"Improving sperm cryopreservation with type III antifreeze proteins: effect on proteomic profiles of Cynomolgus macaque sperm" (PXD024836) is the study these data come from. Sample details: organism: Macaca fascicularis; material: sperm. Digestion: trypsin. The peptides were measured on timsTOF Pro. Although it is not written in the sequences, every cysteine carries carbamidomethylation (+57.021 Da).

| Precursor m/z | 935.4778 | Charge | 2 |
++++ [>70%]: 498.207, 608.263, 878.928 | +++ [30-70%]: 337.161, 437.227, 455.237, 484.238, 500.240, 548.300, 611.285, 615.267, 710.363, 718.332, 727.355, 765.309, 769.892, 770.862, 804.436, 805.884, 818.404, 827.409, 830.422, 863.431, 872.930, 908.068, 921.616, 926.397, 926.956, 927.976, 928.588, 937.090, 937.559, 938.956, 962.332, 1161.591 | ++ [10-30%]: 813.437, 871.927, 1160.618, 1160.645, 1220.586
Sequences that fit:
1. IMTHQVDQLKEEISAK, probability 0.60
Annotated peaks: {"710.36": "b6", "804.44": "y7", "813.44": "y14²⁺", "818.40": "b14-NH3²⁺", "1160.62": "y10"}